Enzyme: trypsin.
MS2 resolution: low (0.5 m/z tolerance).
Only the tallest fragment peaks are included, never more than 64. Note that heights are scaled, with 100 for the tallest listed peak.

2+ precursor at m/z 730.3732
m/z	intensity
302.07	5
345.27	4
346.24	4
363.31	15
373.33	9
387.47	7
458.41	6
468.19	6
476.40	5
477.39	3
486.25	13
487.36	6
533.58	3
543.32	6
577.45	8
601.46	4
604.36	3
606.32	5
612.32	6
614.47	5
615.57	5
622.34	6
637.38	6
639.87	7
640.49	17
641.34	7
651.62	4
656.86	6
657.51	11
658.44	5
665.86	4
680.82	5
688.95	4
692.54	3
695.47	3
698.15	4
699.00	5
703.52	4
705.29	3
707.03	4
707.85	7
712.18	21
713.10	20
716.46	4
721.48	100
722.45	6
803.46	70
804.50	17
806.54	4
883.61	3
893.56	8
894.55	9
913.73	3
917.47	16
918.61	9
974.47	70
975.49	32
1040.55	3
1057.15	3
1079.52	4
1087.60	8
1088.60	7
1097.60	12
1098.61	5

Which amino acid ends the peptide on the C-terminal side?
Arginine (R)

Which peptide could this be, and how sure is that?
{"VSDAIGNPETISTR": 0.99}

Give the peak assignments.
- 302.07: b(3)
- 346.24: y(3)-NH3
- 363.31: y(3)
- 373.33: b(4)
- 468.19: b(5)-H2O
- 476.40: y(4)
- 486.25: b(5)
- 487.36: b(5) 13C
- 543.32: b(6)
- 577.45: y(5)
- 640.49: b(7)-NH3
- 641.34: b(7)-NH3 13C
- 657.51: b(7)
- 658.44: b(7) 13C
- 721.48: parent-H2O²⁺
- 803.46: y(7)
- 804.50: y(7) 13C
- 883.61: b(9)
- 917.47: y(8)
- 918.61: y(8) 13C
- 974.47: y(9)
- 975.49: y(9) 13C
- 1079.52: b(11)-H2O
- 1087.60: y(10)
- 1088.60: y(10) 13C
- 1097.60: b(11)
- 1098.61: b(11) 13C

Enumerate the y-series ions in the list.
y3, y4, y5, y7, y8, y9 and y10.

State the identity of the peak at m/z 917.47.
The signal at m/z 917.47 is annotated y(8): the last 8 residues (NPETISTR), charge 1+.

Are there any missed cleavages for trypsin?
No site was missed.

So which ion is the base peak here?
Peak at m/z 721.48, assigned parent-H2O²⁺: the whole peptide after loss of water.